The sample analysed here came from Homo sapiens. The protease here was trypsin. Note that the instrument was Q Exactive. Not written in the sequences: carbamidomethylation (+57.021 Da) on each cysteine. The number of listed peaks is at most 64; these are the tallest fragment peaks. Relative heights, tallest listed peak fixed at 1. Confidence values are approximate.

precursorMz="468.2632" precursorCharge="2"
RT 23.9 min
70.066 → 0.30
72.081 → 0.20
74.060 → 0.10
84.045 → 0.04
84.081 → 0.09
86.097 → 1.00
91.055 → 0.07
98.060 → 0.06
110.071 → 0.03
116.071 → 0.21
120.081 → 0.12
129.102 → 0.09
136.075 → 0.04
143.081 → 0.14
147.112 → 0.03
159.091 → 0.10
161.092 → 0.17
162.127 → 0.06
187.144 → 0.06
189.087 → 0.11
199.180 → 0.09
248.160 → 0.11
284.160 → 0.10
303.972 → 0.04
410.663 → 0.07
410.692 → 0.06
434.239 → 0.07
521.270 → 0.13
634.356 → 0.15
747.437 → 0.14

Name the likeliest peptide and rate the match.
STLISWTK
Confidence in the match: 0.99
Other contenders: none in contention

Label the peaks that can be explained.
mz,ion
74.06,immonium T
84.08,immonium K-NH3
86.10,immonium L/I
129.10,y1-H2O
147.11,y1
159.09,immonium W
161.09,a2
189.09,b2
248.16,y2
284.16,b3-H2O
434.24,y3
521.27,y4
634.36,y5
747.44,y6

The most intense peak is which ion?
The peak at m/z 86.097 is immonium L/I: the immonium ion of leucine or isoleucine.

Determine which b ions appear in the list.
b2.